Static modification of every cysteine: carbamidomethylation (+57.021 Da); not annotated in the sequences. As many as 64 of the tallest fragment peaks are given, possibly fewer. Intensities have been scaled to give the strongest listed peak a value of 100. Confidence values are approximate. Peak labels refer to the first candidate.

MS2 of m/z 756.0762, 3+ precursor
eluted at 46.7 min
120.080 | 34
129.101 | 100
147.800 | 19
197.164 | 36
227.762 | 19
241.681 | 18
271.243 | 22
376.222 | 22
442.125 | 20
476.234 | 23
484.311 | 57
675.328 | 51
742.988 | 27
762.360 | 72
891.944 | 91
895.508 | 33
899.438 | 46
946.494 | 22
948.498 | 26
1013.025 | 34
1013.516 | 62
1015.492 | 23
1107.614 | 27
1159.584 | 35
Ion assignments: 376.222: y3+ +TQK, 675.328: y6+ +PSD, 762.360: y7+ +S, 899.438: y8+ +H, 1159.584: y10+ +FL, 891.944: y16++, 948.498: y17++ +L, 1013.025: y18++ +E, 484.311: b4+, 129.101: y1-H2O+, 120.080: immonium F
Likeliest peptide: KLELPADQIVFLHSPSDTQK (high, 90%)
PTMs: none; Molecular formula: C102H164N26O32; Theoretical neutral mass: 2265.2005 Da; Explained intensity: 62%; Backbone bonds with an ion: 8 of 19; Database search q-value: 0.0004; Organism: Caenorhabditis elegans

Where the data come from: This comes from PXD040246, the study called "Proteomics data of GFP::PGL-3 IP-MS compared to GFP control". Sample species: Caenorhabditis elegans. Protease used: trypsin. MS/MS on Orbitrap Exploris 480, fragmentation by HCD.